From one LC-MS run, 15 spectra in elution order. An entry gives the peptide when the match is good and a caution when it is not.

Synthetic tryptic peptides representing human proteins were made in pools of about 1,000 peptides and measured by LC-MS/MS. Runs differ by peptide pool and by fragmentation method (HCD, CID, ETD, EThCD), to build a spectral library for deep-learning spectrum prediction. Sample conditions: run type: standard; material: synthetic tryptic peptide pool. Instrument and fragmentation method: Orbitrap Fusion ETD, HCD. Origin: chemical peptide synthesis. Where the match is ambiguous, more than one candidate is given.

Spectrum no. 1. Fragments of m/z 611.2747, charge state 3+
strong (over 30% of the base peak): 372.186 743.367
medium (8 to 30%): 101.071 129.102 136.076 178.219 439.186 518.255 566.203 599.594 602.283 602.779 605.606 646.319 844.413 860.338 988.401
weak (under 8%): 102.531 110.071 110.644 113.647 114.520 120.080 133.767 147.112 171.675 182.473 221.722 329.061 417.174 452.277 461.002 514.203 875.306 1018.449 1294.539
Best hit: IDDHTDYQTPQGENAK
ID confidence: 90%
Modified residues: none; Calculated monoisotopic mass: 1830.8020 Da; Error: +0.1 ppm; Share of listed intensity explained: 60%; Bond coverage: 6 of 15; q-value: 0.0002
Peak identities: 101.071 = Imm-Q | 110.071 = Imm-H | 129.102 = y(1)-H2O | 136.076 = Imm-Y | 147.112 = y(1) | 372.186 = y(7)(2+) | 518.255 = y(5) | 646.319 = y(6) | 743.367 = y(7) | 844.413 = y(8) | 860.338 = b(7) | 988.401 = b(8)

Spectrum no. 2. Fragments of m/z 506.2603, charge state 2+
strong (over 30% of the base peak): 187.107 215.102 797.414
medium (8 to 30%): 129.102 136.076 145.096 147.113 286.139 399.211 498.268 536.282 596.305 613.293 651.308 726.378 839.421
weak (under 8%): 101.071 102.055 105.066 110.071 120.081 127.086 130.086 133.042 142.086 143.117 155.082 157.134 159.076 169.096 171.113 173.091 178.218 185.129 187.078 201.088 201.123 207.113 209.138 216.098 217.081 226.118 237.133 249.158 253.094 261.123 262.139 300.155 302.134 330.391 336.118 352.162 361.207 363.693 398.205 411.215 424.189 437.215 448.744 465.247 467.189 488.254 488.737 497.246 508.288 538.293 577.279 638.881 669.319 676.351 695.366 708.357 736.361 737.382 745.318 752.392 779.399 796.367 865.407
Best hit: DVALDHVDK
ID confidence: 99%
Modified residues: none; Calculated monoisotopic mass: 1010.5033 Da; Error: +2.7 ppm; Share of listed intensity explained: 71%; Bond coverage: 8 of 8; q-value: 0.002
Peak identities: 110.071 = Imm-H | 129.102 = y(1)-H2O | 130.086 = y(1)-NH3 | 143.117 = VA-CO internal | 147.113 = y(1) | 157.134 = AL-CO internal | 171.113 = VA internal | 185.129 = AL internal | 187.107 = a(2) | 209.138 = HV-CO internal | 215.102 = b(2) | 237.133 = HV internal | 253.094 = DH internal | 262.139 = y(2) | 286.139 = b(3) | 300.155 = ALD internal | 352.162 = DHV internal | 361.207 = y(3) | 363.693 = y(6)(2+) | 437.215 = ALDH internal | 448.744 = y(8)(2+) | 465.247 = LDHV internal | 467.189 = DHVD internal | 498.268 = y(4) | 613.293 = y(5) | 651.308 = b(6) | 726.378 = y(6) | 779.399 = y(7)-H2O | 797.414 = y(7) | 865.407 = b(8)

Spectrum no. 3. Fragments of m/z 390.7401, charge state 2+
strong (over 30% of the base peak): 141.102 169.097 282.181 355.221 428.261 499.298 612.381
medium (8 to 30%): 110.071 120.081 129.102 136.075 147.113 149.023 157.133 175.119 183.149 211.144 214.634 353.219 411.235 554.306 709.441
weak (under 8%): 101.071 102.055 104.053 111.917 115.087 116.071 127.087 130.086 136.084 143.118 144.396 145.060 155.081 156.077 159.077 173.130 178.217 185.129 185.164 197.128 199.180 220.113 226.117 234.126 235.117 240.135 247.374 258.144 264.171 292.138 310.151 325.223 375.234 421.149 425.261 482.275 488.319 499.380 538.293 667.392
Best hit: APLAPGVR
ID confidence: 99%
Modified residues: none; Calculated monoisotopic mass: 779.4654 Da; Error: +0.4 ppm; Share of listed intensity explained: 75%; Bond coverage: 5 of 7; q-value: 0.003
Peak identities: 127.087 = PG-CO internal | 141.102 = a(2) | 155.081 = PG internal | 157.133 = LA-CO internal | 169.097 = b(2) | 175.119 = y(1) | 183.149 = PL-CO internal | 185.129 = LA internal | 211.144 = PL internal | 214.634 = y(4)(2+) | 226.117 = APG internal | 264.171 = b(3)-H2O | 282.181 = b(3) | 325.223 = a(4) | 353.219 = b(4) | 355.221 = y(7)(2+) | 411.235 = y(4)-NH3 | 428.261 = y(4) | 482.275 = y(5)-NH3 | 499.298 = y(5) | 612.381 = y(6) | 709.441 = y(7)

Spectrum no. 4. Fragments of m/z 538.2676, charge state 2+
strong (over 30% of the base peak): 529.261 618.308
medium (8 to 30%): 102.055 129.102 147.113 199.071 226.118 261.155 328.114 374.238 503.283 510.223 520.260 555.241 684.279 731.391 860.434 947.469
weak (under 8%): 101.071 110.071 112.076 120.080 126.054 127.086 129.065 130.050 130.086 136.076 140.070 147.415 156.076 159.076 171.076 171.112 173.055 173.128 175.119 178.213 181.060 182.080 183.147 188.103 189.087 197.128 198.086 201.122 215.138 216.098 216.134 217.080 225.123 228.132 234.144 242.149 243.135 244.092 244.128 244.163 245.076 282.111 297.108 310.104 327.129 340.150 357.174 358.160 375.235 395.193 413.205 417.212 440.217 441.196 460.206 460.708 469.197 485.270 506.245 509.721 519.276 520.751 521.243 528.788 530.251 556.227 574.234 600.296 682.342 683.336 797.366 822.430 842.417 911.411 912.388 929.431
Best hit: QSELDEINK
ID confidence: 99%
Modified residues: none; Calculated monoisotopic mass: 1074.5193 Da; Error: +1.2 ppm; Share of listed intensity explained: 74%; Bond coverage: 8 of 8; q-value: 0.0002
Peak identities: 101.071 = a(1) | 102.055 = Imm-E | 129.102 = y(1)-H2O | 130.086 = y(1)-NH3 | 147.113 = y(1) | 188.103 = a(2) | 189.087 = SE-CO internal | 198.086 = b(2)-H2O | 199.071 = b(2)-NH3 | 215.138 = EL-CO internal | 216.098 = b(2) | 217.080 = SE internal | 225.123 = EL-H2O internal | 228.132 = IN internal | 243.135 = EL internal | 244.128 = y(2)-NH3 | 245.076 = DE internal | 261.155 = y(2) | 327.129 = b(3)-H2O | 328.114 = b(3)-NH3 | 340.150 = ELD-H2O internal | 357.174 = EIN internal | 358.160 = ELD internal | 374.238 = y(3) | 375.235 = y(3)+i | 440.217 = b(4)-H2O | 441.196 = b(4)-NH3 | 485.270 = y(4)-H2O | 503.283 = y(4) | 529.261 = precursor-H2O(2+) | 555.241 = b(5)-H2O | 556.227 = b(5)-NH3 | 600.296 = y(5)-H2O | 618.308 = y(5) | 684.279 = b(6)-H2O | 731.391 = y(6) | 797.366 = b(7)-H2O | 842.417 = y(7)-H2O | 860.434 = y(7) | 911.411 = b(8)-H2O | 912.388 = b(8)-NH3 | 947.469 = y(8)

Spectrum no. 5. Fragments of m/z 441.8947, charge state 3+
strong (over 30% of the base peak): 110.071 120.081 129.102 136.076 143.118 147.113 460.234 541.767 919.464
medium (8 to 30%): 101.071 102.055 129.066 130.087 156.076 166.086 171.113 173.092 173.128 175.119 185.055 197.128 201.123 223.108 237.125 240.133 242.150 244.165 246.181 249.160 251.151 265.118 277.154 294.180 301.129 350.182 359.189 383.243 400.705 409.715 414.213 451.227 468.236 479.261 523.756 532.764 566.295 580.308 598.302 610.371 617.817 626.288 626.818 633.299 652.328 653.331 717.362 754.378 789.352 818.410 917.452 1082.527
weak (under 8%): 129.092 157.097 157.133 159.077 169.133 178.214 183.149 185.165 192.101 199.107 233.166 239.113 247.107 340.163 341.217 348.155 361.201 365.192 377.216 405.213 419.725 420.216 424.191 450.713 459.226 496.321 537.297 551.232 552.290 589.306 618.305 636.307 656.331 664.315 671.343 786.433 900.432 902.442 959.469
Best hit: AGLYTTHTGQKF
ID confidence: 99%
Modified residues: none; Calculated monoisotopic mass: 1322.6619 Da; Error: +0.3 ppm; Share of listed intensity explained: 57%; Bond coverage: 11 of 11; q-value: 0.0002
Peak identities: 101.071 = a(2) | 110.071 = Imm-H | 120.081 = Imm-F | 129.066 = b(2) | 136.076 = Imm-Y | 143.118 = GL-CO internal | 159.077 = TG internal | 166.086 = y(1) | 171.113 = GL internal | 237.125 = YT-CO internal | 239.113 = TH internal | 240.133 = y(4)(2+) | 242.150 = b(3) | 247.107 = YT-H2O internal | 265.118 = YT internal | 277.154 = y(2)-NH3 | 294.180 = y(2) | 340.163 = TTH internal | 350.182 = y(6)-H2O(2+) | 359.189 = y(6)(2+) | 377.216 = a(4) | 400.705 = y(7)-H2O(2+) | 405.213 = b(4) | 409.715 = y(7)(2+) | 424.191 = HTGQ internal | 451.227 = y(8)-H2O(2+) | 460.234 = y(8)(2+) | 479.261 = y(4) | 532.764 = y(9)-H2O(2+) | 541.767 = y(9)(2+) | 580.308 = y(5) | 598.302 = y(10)(2+) | 617.817 = y(11)-H2O(2+) | 618.305 = y(11)-NH3(2+) | 626.818 = y(11)(2+) | 717.362 = y(6) | 818.410 = y(7) | 902.442 = b(9) | 919.464 = y(8) | 1082.527 = y(9)

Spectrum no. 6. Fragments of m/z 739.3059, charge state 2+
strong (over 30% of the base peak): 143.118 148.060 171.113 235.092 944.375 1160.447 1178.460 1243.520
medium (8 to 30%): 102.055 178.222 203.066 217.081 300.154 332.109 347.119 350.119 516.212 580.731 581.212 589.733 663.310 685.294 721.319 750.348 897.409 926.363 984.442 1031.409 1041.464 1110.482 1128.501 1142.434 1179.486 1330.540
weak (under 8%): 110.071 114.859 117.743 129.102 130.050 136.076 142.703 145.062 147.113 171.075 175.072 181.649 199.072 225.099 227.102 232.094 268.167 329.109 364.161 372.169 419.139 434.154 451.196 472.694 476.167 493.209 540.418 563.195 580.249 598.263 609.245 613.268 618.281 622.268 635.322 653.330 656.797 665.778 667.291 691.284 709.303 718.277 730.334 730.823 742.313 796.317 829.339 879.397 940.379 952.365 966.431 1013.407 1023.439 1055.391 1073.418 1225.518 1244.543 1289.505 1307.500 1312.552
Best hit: GLEPEHSFSGSDSE
ID confidence: 99%
Modified residues: none; Calculated monoisotopic mass: 1476.6005 Da; Error: -2.2 ppm; Share of listed intensity explained: 73%; Bond coverage: 11 of 13; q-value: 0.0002
Peak identities: 102.055 = Imm-E | 110.071 = Imm-H | 130.050 = y(1)-H2O | 143.118 = a(2) | 145.062 = SG internal | 148.060 = y(1) | 171.113 = b(2) | 175.072 = SD-CO internal | 203.066 = SD internal | 217.081 = y(2)-H2O | 225.099 = HS internal | 227.102 = EP internal | 232.094 = SGS internal | 235.092 = y(2) | 300.154 = b(3) | 332.109 = y(3)-H2O | 347.119 = SGSD internal | 350.119 = y(3) | 364.161 = PEH internal | 372.169 = HSF internal | 419.139 = y(4)-H2O | 451.196 = PEHS internal | 476.167 = y(5)-H2O | 493.209 = EPEH internal | 563.195 = y(6)-H2O | 580.731 = y(11)-H2O(2+) | 589.733 = y(11)(2+) | 598.263 = PEHSF internal | 622.268 = b(12)(2+) | 635.322 = a(6) | 663.310 = b(6) | 665.778 = b(13)(2+) | 685.294 = PEHSFS internal | 750.348 = b(7) | 879.397 = b(8)-H2O | 897.409 = b(8) | 952.365 = y(9) | 966.431 = b(9)-H2O | 984.442 = b(9) | 1041.464 = b(10) | 1110.482 = b(11)-H2O | 1128.501 = b(11) | 1160.447 = y(11)-H2O | 1178.460 = y(11) | 1225.518 = b(12)-H2O | 1243.520 = b(12) | 1244.543 = b(12)+i | 1307.500 = y(12) | 1312.552 = b(13)-H2O

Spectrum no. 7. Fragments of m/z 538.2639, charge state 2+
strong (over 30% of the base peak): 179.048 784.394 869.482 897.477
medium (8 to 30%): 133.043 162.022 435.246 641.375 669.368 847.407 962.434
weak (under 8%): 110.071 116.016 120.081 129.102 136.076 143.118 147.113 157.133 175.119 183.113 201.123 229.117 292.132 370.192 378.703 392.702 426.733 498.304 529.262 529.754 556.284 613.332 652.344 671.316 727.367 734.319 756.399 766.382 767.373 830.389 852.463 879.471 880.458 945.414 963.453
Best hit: LDLRDNGLC(+57.02)
ID confidence: 99%
Modified residues: carbamidomethylation on C9; Calculated monoisotopic mass: 1074.5128 Da; Error: +0.4 ppm; Share of listed intensity explained: 76%; Bond coverage: 8 of 8; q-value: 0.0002
Peak identities: 133.043 = Imm-C(cam) | 179.048 = y(1) | 201.123 = a(2) | 229.117 = b(2) | 292.132 = y(2) | 392.702 = b(7)(2+) | 498.304 = b(4) | 529.262 = precursor-H2O(2+) | 529.754 = precursor-NH3(2+) | 613.332 = b(5) | 727.367 = b(6) | 734.319 = y(6) | 756.399 = a(7) | 766.382 = b(7)-H2O | 767.373 = b(7)-NH3 | 784.394 = b(7) | 830.389 = y(7)-NH3 | 847.407 = y(7) | 869.482 = a(8) | 879.471 = b(8)-H2O | 880.458 = b(8)-NH3 | 897.477 = b(8) | 945.414 = y(8)-NH3 | 962.434 = y(8) | 963.453 = y(8)+i

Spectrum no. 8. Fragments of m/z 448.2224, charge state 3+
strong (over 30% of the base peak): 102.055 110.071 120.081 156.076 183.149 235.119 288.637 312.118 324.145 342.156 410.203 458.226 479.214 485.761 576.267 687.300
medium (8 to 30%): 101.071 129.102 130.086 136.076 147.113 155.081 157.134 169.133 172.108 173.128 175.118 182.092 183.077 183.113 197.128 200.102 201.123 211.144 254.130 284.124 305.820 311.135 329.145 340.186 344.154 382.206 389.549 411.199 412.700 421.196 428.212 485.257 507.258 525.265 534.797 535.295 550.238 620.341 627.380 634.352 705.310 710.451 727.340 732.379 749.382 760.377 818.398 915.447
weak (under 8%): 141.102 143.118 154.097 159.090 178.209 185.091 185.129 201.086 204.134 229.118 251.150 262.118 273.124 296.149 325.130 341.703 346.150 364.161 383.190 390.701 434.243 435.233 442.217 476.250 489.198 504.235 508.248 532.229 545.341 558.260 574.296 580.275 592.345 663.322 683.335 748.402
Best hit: QAEVPIEPHWH
ID confidence: 99%
Modified residues: none; Calculated monoisotopic mass: 1341.6466 Da; Error: -0.9 ppm; Share of listed intensity explained: 67%; Bond coverage: 9 of 10; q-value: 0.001
Peak identities: 101.071 = a(1) | 102.055 = Imm-E | 110.071 = Imm-H | 156.076 = y(1) | 159.090 = Imm-W | 169.133 = VP-CO internal | 172.108 = a(2) | 182.092 = b(2)-H2O | 183.077 = b(2)-NH3 | 183.149 = PI-CO internal | 197.128 = VP internal | 200.102 = b(2) | 201.086 = AE internal | 201.123 = EV-CO internal | 211.144 = PI internal | 229.118 = EV internal | 235.119 = PH internal | 288.637 = y(4)(2+) | 311.135 = b(3)-H2O | 312.118 = b(3)-NH3 | 324.145 = y(2)-H2O | 329.145 = b(3) | 340.186 = PIE internal | 342.156 = y(2) | 344.154 = y(5)-H2O(2+) | 346.150 = EPH-H2O internal | 364.161 = EPH internal | 410.203 = b(4)-H2O | 411.199 = b(4)-H2O+i | 421.196 = PHW internal | 428.212 = b(4) | 442.217 = precursor-H2O(3+) | 458.226 = y(7)(2+) | 479.214 = y(3) | 507.258 = b(5)-H2O | 525.265 = b(5) | 550.238 = EPHW internal | 558.260 = y(4)-H2O | 574.296 = PIEPH internal | 576.267 = y(4) | 620.341 = b(6)-H2O | 687.300 = y(5)-H2O | 705.310 = y(5) | 749.382 = b(7)-H2O | 760.377 = PIEPHW internal | 818.398 = y(6) | 915.447 = y(7)

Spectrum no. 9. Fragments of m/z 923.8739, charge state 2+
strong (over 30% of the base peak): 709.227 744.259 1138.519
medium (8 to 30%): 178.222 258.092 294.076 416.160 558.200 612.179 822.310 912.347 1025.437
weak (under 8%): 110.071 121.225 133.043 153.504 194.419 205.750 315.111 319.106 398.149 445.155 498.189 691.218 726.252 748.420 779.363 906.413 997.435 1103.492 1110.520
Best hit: MDSHSGEPALLPC(+57.02)GTC(+57.02)D
ID confidence: 90%
Modified residues: carbamidomethylation on C13 and carbamidomethylation on C16; Calculated monoisotopic mass: 1845.7332 Da; Error: +0.0 ppm; Share of listed intensity explained: 89%; Bond coverage: 7 of 16; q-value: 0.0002
Peak identities: 110.071 = Imm-H | 133.043 = Imm-C(cam) | 258.092 = PC(+57.02) internal | 294.076 = y(2) | 315.111 = PC(+57.02)G internal | 319.106 = C(+57.02)GT internal | 416.160 = PC(+57.02)GT internal | 558.200 = b(5) | 612.179 = y(5) | 691.218 = y(6)-H2O | 709.227 = y(6) | 726.252 = b(7)-H2O | 744.259 = b(7) | 822.310 = y(7) | 912.347 = b(9) | 997.435 = a(10) | 1025.437 = b(10) | 1103.492 = y(10) | 1110.520 = a(11) | 1138.519 = b(11)

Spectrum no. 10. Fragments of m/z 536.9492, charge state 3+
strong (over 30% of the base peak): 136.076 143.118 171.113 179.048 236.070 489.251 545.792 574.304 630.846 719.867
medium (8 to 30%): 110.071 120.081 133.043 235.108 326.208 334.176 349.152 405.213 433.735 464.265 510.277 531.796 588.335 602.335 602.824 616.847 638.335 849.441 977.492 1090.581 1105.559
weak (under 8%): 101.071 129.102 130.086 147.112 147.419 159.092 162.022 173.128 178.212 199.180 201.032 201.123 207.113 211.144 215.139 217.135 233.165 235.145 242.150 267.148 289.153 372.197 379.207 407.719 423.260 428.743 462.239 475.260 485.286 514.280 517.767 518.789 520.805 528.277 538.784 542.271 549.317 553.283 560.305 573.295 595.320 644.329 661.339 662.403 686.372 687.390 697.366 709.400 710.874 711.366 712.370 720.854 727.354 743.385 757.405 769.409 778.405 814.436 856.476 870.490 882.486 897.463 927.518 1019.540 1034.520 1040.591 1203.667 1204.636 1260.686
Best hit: AVYAVAHGLHQLLGC(+57.02)
ID confidence: 99%
Modified residues: carbamidomethylation on C15; Calculated monoisotopic mass: 1607.8242 Da; Error: +1.0 ppm; Share of listed intensity explained: 52%; Bond coverage: 12 of 14; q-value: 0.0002
Peak identities: 101.071 = Imm-Q | 110.071 = Imm-H | 133.043 = Imm-C(cam) | 136.076 = Imm-Y | 143.118 = a(2) | 171.113 = b(2) | 179.048 = y(1) | 207.113 = YA-CO internal | 235.108 = YA internal | 236.070 = y(2) | 242.150 = QL internal | 334.176 = b(3) | 349.152 = y(3) | 379.207 = LHQ internal | 405.213 = b(4) | 462.239 = y(4) | 510.277 = b(10)(2+) | 517.767 = y(9)(2+) | 553.283 = y(10)(2+) | 574.304 = b(11)(2+) | 630.846 = b(12)(2+) | 638.335 = y(12)(2+) | 687.390 = b(13)(2+) | 719.867 = y(13)(2+) | 727.354 = y(6) | 882.486 = b(9) | 897.463 = y(8) | 1019.540 = b(10) | 1034.520 = y(9) | 1105.559 = y(10) | 1204.636 = y(11) | 1260.686 = b(12)

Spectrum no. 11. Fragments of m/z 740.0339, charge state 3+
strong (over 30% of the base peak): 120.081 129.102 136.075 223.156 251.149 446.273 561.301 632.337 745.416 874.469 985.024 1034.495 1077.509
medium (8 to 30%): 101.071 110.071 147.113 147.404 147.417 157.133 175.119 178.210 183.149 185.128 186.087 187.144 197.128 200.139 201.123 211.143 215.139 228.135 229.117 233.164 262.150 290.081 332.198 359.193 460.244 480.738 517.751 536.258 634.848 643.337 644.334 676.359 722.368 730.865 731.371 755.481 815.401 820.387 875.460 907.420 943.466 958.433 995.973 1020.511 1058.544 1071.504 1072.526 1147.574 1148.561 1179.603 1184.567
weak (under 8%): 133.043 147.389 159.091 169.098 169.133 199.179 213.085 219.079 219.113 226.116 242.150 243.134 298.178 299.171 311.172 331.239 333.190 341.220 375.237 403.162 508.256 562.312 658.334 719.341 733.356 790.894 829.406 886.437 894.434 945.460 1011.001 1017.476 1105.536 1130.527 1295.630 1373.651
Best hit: LDASKENGAGQIC(+57.02)ELADALSR
ID confidence: 99%
Modified residues: carbamidomethylation on C13; Calculated monoisotopic mass: 2217.0696 Da; Error: +4.6 ppm; Share of listed intensity explained: 43%; Bond coverage: 16 of 20; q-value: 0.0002
Peak identities: 101.071 = Imm-Q | 133.043 = Imm-C(cam) | 175.119 = y(1) | 186.087 = GAG internal | 201.123 = a(2) | 229.117 = b(2) | 262.150 = y(2) | 299.171 = GQI internal | 375.237 = y(3) | 403.162 = IC(+57.02)E internal | 446.273 = y(4) | 517.751 = y(9)(2+) | 536.258 = b(11)(2+) | 561.301 = y(5) | 562.312 = y(5)+i | 632.337 = y(6) | 644.334 = b(6) | 658.334 = y(12)-NH3(2+) | 722.368 = y(14)-NH3(2+) | 730.865 = y(14)(2+) | 731.371 = y(14)(2+)+i | 745.416 = y(7) | 815.401 = b(8) | 820.387 = b(16)-H2O(2+) | 829.406 = b(16)(2+) | 874.469 = y(8) | 875.460 = y(8)+i | 886.437 = b(9) | 943.466 = b(10) | 1017.476 = y(9)-NH3 | 1034.495 = y(9) | 1071.504 = b(11) | 1130.527 = y(10)-NH3 | 1147.574 = y(10) | 1148.561 = y(10)+i | 1184.567 = b(12)

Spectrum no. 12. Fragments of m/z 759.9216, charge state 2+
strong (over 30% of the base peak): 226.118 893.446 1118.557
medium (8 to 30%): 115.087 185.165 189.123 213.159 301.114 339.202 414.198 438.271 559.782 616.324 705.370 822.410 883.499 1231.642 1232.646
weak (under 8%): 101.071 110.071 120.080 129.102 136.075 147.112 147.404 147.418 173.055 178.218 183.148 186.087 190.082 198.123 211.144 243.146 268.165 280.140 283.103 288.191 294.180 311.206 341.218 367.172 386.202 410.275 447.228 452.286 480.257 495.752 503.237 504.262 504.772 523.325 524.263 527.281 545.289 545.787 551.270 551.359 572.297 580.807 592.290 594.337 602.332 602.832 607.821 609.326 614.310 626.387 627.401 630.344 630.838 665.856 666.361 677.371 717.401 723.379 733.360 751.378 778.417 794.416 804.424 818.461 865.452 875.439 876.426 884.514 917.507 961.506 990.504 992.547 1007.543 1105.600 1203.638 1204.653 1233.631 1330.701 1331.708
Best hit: DGQIISHAAPQLVLG
ID confidence: 99%
Modified residues: none; Calculated monoisotopic mass: 1517.8202 Da; Error: +5.6 ppm; Share of listed intensity explained: 78%; Bond coverage: 12 of 14; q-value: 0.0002
Peak identities: 101.071 = Imm-Q | 110.071 = Imm-H | 173.055 = b(2) | 185.165 = LV-CO internal | 186.087 = GQ internal | 189.123 = y(2) | 198.123 = PQ-CO internal | 213.159 = LV internal | 226.118 = PQ internal | 280.140 = HAA internal | 283.103 = b(3)-H2O | 288.191 = y(3) | 301.114 = b(3) | 339.202 = PQL internal | 341.218 = QLV internal | 367.172 = SHAA internal | 386.202 = a(4) | 414.198 = b(4) | 438.271 = PQLV internal | 447.228 = b(9)(2+) | 495.752 = b(10)(2+) | 527.281 = b(5) | 551.270 = b(11)-NH3(2+) | 551.359 = PQLVL internal | 559.782 = b(11)(2+) | 614.310 = b(6) | 616.324 = b(12)(2+) | 626.387 = y(6) | 627.401 = y(6)+i | 665.856 = b(13)(2+) | 666.361 = b(13)(2+)+i | 723.379 = a(7) | 733.360 = b(7)-H2O | 751.378 = b(7) | 794.416 = a(8) | 822.410 = b(8) | 865.452 = a(9) | 875.439 = b(9)-H2O | 876.426 = b(9)-NH3 | 893.446 = b(9) | 990.504 = b(10) | 992.547 = y(10) | 1118.557 = b(11) | 1203.638 = a(12) | 1204.653 = a(12)+i | 1231.642 = b(12) | 1232.646 = b(12)+i | 1233.631 = b(12)+2i | 1330.701 = b(13) | 1331.708 = b(13)+i

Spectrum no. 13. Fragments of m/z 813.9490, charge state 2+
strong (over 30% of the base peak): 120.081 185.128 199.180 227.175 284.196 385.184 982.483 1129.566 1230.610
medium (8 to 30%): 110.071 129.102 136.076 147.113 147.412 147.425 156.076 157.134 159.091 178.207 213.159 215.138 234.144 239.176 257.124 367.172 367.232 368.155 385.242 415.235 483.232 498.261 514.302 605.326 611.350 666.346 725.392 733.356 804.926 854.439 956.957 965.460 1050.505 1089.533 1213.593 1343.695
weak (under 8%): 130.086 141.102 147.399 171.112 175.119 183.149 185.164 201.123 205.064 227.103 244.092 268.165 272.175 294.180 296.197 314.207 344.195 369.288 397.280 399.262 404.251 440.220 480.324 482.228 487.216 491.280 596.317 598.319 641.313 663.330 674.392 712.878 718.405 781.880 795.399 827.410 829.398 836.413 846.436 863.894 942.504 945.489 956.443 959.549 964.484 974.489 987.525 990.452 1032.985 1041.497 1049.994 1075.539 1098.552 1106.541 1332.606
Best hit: LAVLTFQENLIQTH
ID confidence: 99%
Modified residues: none; Calculated monoisotopic mass: 1625.8777 Da; Error: +3.5 ppm; Share of listed intensity explained: 58%; Bond coverage: 11 of 13; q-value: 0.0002
Peak identities: 110.071 = Imm-H | 120.081 = Imm-F | 156.076 = y(1) | 157.134 = a(2) | 171.112 = AV internal | 185.128 = b(2) | 185.164 = VL-CO internal | 199.180 = LI-CO internal | 213.159 = VL internal | 215.138 = LT internal | 227.175 = LI internal | 244.092 = EN internal | 257.124 = y(2) | 284.196 = b(3) | 296.197 = VLT-H2O internal | 314.207 = VLT internal | 367.172 = y(3)-H2O | 368.155 = y(3)-NH3 | 369.288 = a(4) | 385.184 = y(3) | 385.242 = AVLT internal | 397.280 = b(4) | 498.261 = y(4) | 611.350 = y(5) | 712.878 = y(12)-H2O(2+) | 725.392 = y(6) | 854.439 = y(7) | 964.484 = y(8)-H2O | 965.460 = y(8)-NH3 | 1129.566 = y(9) | 1213.593 = y(10)-NH3 | 1230.610 = y(10) | 1343.695 = y(11)

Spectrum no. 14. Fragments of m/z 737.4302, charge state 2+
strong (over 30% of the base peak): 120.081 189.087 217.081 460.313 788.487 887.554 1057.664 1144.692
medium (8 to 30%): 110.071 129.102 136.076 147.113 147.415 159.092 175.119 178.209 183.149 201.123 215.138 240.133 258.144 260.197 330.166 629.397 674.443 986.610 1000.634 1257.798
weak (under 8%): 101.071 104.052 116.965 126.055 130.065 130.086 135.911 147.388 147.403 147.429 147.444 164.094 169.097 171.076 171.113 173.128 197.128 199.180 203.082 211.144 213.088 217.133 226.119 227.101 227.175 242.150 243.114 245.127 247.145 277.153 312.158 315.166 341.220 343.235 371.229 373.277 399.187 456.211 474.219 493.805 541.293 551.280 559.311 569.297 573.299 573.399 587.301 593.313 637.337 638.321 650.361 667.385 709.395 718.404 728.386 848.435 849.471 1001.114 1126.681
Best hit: SELSGLVNTISILK
ID confidence: 99%
Modified residues: none; Calculated monoisotopic mass: 1472.8450 Da; Error: +0.6 ppm; Share of listed intensity explained: 66%; Bond coverage: 12 of 13; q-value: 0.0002
Peak identities: 129.102 = y(1)-H2O | 130.086 = y(1)-NH3 | 147.113 = y(1) | 171.113 = GL internal | 173.128 = LS-CO internal | 189.087 = a(2) | 197.128 = TI-H2O internal | 199.180 = IL-CO internal | 201.123 = LS internal | 215.138 = TI internal | 217.081 = b(2) | 227.175 = IL internal | 240.133 = LSG-H2O internal | 258.144 = LSG internal | 260.197 = y(2) | 312.158 = b(3)-H2O | 315.166 = VNT internal | 330.166 = b(3) | 371.229 = LSGL internal | 373.277 = y(3) | 399.187 = b(4)-H2O | 456.211 = b(5)-H2O | 460.313 = y(4) | 474.219 = b(5) | 559.311 = a(6) | 569.297 = b(6)-H2O | 573.399 = y(5) | 587.301 = b(6) | 629.397 = y(12)(2+) | 674.443 = y(6) | 788.487 = y(7) | 887.554 = y(8) | 1000.634 = y(9) | 1057.664 = y(10) | 1126.681 = y(11)-H2O | 1144.692 = y(11)

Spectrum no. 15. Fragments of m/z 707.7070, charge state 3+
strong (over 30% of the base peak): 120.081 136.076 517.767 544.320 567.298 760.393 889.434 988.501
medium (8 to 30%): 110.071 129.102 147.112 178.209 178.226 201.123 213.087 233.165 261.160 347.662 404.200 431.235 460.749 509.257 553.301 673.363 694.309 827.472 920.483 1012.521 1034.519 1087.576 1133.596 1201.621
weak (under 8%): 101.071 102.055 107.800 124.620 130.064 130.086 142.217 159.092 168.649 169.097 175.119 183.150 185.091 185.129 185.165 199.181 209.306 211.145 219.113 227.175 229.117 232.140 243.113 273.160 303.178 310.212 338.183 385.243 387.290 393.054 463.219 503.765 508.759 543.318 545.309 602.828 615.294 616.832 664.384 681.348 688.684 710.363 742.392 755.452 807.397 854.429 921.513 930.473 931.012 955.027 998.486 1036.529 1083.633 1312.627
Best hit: WSIPTILEFNLFGIPM(+15.99)VGA
ID confidence: 55%
Peak identities: 102.055 = Imm-E | 120.081 = Imm-F | 159.092 = Imm-W | 567.298 = b(5)-H2O | 807.397 = y(8) | 920.483 = y(9) | 1034.519 = y(10) | 1087.576 = b(9) | 1201.621 = b(10)